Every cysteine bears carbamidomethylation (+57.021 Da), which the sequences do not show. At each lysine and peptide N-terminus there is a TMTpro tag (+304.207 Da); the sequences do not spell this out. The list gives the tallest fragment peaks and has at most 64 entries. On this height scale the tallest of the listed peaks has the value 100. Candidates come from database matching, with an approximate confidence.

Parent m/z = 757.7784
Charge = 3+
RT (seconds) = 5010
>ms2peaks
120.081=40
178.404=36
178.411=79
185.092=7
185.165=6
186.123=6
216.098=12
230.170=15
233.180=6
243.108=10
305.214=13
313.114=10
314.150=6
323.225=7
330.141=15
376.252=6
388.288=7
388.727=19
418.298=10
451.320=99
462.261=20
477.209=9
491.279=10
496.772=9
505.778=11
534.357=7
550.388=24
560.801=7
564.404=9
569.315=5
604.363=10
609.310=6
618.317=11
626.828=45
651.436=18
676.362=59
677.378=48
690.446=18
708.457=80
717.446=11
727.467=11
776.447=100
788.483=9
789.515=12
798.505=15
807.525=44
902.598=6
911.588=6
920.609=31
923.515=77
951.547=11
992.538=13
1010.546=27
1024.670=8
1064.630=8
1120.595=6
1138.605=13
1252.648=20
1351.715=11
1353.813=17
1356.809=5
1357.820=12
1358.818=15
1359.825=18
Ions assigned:
451.32: y1 +K
550.39: y2 +V
651.44: y3 +T
708.46: y4 +G
807.53: y5 +V
920.61: y6 +I
418.30: b1 +L
677.38: b4 +GSD
776.45: b5 +V
923.52: b6 +F
1010.55: b7 +S
1138.61: b8 +Q
1252.65: b9 +N
1351.72: b10 +V
690.45: y4-H2O
789.52: y5-H2O
902.60: y6-H2O
992.54: b7-H2O
1120.60: b8-H2O
534.36: a3
216.10: SQ internal
243.11: QN internal
330.14: SQN internal
477.21: FSQN internal
120.08: imm(F)
305.21: intact tag
Shortlist:
  LGSDVFSQNVIVGTVK - very high, 99%
Calculated monoisotopic mass: 2270.3131 Da
Precursor mass error: +0.1 ppm
Intensity explained: 58%
Backbone bonds with an ion: 13 of 15
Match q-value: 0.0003
Protein: Calcium-independent phospholipase A2-gamma (PNPLA8, Q9NP80)
Organism: Homo sapiens
Measured neutral mass: 2270.313 Da

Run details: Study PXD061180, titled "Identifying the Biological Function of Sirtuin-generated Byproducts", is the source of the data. The sample material stems from Homo sapiens. Experimental condition: strain: HCT116; material: cell lysate; extract: soluble fraction after 48-58 °C heat gradient; multiplexed treatments: water control, O-acetyl-ADP-ribose, ADP-ribose, nicotinamide, NAD, AMP (1 mM each). The sample was digested using trypsin. Measured on Orbitrap Fusion Lumos (HCD).